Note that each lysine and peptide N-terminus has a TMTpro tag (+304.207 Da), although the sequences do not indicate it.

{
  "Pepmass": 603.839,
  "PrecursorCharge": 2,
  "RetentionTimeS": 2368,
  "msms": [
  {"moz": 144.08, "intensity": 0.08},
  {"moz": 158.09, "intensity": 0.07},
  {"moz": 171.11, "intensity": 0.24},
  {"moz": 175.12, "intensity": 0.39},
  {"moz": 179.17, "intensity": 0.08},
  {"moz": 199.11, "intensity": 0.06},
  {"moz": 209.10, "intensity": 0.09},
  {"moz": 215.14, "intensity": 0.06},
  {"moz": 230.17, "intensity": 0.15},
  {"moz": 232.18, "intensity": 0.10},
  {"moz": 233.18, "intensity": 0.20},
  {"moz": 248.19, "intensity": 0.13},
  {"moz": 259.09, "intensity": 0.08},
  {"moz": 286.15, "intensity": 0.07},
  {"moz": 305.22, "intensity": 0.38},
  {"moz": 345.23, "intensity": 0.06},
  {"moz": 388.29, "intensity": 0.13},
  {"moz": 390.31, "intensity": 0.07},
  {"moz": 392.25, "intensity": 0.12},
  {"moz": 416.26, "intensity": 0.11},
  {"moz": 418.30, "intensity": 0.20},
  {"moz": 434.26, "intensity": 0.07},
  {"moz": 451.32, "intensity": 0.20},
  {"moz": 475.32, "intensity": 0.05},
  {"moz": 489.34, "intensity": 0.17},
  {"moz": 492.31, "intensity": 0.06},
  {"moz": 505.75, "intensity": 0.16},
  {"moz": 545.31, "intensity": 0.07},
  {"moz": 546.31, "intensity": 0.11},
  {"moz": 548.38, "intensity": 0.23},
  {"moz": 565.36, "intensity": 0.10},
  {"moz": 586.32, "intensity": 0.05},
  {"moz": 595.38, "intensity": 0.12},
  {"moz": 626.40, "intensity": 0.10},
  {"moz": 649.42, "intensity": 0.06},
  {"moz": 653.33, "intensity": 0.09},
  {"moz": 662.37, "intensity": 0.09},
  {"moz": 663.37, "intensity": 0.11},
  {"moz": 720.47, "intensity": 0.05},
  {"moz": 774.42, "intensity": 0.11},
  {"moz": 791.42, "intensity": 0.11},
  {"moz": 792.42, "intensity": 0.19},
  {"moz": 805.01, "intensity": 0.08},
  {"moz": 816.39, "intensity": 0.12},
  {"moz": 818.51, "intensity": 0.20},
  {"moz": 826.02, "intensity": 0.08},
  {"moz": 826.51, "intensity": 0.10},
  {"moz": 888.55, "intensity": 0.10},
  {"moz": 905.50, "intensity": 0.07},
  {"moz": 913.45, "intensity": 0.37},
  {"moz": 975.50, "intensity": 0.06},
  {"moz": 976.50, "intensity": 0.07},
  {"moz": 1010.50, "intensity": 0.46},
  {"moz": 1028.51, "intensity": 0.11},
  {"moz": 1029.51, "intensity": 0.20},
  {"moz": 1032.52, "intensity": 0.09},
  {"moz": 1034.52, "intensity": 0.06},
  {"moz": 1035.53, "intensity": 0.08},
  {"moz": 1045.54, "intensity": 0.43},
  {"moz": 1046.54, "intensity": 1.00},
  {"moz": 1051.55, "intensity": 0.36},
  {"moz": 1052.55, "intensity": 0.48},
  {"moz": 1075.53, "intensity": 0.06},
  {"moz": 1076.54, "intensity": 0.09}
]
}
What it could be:
1) EVEELQR	fair
Neutral mass: 1205.663 Da
Labelled peaks:
- 175.12: y1
- 416.26: y3
- 545.31: y4
- 434.26: b1
- 662.37: b3
- 791.42: b4
- 158.09: y1-NH3
- 286.15: y2-NH3
- 305.22: cleaved tag

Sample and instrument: Origin (species): Mus musculus. Protease for the digest: trypsin. Fragmentation by HCD; spectra measured on Orbitrap Exploris 480.